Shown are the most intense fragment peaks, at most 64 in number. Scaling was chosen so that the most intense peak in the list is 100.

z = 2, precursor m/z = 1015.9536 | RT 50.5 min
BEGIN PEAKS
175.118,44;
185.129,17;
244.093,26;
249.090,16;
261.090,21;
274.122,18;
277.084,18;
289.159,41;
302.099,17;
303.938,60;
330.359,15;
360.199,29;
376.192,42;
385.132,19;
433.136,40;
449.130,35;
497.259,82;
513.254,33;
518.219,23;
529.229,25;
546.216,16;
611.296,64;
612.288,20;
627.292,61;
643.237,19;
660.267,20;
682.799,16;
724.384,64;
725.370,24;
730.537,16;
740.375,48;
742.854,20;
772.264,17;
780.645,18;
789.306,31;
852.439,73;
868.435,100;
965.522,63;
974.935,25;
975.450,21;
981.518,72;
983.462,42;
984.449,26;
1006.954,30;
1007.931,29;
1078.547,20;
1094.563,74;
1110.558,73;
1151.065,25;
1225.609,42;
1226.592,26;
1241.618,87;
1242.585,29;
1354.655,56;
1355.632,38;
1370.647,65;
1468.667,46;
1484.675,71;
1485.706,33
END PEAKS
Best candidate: MEGDLNEMEIQLNHSNR with an M+1 precursor
Conf.: 85%
Close rivals: something else (15%)
Modified residues: none
Chemical formula: C81H132N26O31S2
Theoretical neutral mass: 2028.8993 Da
Precursor neutral mass: 2029.893 Da (M+1 peak)
Peak annotations:
y1: 175.12
int NE: 244.09
b2: 261.09
y2: 289.16
int EGD: 302.10
y3: 376.19
b4: 433.14
y4: 513.25
b5: 546.22
y5: 627.29
b6-NH3: 643.24
b6: 660.27
y6: 740.38
y12++: 742.85
b7: 789.31
y7: 868.44
y8: 981.52
precursor-NH3++: 1006.95
y9: 1110.56
y10: 1241.62
y11: 1370.65
y12: 1484.68

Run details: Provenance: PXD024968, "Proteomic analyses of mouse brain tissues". Organism of origin: Mus musculus. Digested with trypsin. Instrument = Q Exactive HF; fragmentation = HCD.